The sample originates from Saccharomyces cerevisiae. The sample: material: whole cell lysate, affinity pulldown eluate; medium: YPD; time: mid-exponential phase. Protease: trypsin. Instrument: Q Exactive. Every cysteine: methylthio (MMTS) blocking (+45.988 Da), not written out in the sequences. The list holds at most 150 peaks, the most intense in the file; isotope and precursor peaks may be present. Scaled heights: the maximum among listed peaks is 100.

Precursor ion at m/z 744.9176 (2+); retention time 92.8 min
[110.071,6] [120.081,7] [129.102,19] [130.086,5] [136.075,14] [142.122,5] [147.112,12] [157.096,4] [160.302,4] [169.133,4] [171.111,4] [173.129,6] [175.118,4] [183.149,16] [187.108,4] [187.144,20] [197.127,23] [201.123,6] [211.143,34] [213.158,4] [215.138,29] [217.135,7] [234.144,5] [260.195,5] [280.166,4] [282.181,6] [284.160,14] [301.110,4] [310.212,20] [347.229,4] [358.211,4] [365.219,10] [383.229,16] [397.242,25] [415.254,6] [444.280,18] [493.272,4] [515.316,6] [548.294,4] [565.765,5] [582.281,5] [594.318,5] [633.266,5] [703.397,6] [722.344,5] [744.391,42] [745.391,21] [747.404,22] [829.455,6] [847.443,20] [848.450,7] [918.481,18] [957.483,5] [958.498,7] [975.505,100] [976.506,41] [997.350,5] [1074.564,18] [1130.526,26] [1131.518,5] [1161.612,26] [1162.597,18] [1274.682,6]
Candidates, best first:
  LTLSVGATPTSNSLK	99%
Mods: none; Elemental formula: C64H113N17O23; Precursor error: +0.8 ppm; Intensity explained: 55%; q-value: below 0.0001; Protein's organism: Saccharomyces cerevisiae
Explained peaks: 129.102: y1-H2O+, 130.086: y1-NH3+, 147.112: y1+, 157.096: internal VG, 173.129: internal LS-CO, 187.108: internal SV, 187.144: a2+, 197.127: b2-H2O+, 201.123: internal LS, 215.138: b2+, 260.195: y2+, 310.212: b3-H2O+, 347.229: y3+, 397.242: b4-H2O+, 415.254: b4+, 548.294: y5+, 829.455: y8-H2O+, 847.443: y8+, 848.450: y8+ isotope, 918.481: y9+, 957.483: y10-H2O+, 958.498: y10-NH3+, 975.505: y10+, 976.506: y10+ isotope, 1074.564: y11+, 1161.612: y12+, 1274.682: y13+